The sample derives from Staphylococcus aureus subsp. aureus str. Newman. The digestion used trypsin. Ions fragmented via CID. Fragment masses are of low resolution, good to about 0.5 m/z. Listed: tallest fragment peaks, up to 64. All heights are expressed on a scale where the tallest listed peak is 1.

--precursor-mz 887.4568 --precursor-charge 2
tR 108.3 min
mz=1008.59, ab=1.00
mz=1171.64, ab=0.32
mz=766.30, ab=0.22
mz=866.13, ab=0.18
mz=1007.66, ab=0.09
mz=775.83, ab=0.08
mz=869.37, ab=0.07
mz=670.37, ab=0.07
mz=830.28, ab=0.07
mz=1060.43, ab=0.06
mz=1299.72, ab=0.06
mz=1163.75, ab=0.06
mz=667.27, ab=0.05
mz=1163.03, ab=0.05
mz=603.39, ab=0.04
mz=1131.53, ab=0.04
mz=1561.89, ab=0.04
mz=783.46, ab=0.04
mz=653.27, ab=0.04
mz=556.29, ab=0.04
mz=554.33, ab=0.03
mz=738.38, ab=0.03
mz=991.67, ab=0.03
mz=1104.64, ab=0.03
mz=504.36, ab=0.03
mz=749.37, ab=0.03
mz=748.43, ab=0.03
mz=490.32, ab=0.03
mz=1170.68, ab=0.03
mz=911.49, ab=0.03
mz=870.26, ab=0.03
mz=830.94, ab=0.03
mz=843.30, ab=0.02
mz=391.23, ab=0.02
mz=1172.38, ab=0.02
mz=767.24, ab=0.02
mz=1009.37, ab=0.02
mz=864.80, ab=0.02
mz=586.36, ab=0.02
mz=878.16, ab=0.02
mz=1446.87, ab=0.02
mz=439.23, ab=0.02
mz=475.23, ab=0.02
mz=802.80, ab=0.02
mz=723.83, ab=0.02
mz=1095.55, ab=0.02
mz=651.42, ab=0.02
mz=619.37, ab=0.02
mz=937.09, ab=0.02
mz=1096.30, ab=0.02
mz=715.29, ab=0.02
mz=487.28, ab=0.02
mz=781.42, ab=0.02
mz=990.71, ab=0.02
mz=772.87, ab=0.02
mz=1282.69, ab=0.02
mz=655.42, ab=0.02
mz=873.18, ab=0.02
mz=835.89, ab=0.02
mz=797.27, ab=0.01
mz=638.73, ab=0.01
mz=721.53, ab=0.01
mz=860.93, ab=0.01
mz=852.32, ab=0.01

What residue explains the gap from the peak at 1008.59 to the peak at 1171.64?
Measured gap 163.05 versus residue mass 163.06: a match to tyrosine (Y).

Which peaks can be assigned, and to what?
| m/z | ion |
|---|---|
| 556.29 | y4 |
| 670.37 | y5 |
| 783.46 | y6 |
| 911.49 | y7 |
| 1008.59 | y8 |
| 1171.64 | y9 |
| 1299.72 | y10 |
| 1446.87 | y11 |
| 830.94 | y13^2+ |
| 603.39 | b5 |
| 766.30 | b6 |
| 1104.64 | b9 |
| 653.27 | y5-17 |
| 586.36 | b5-17 |
| 748.43 | b6-18 |
| 749.37 | b6-17 |
| 738.38 | a6 |
| 767.24 | b6 isotope |

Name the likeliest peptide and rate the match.
IVDFQYPQLNEIER[+10.0083] (confidence 99%)

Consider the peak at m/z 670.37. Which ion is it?
m/z 670.37, ion y5, the last 5 residues (NEIER), charge 1+.

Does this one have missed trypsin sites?
No.

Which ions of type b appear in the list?
b5, b6 and b9.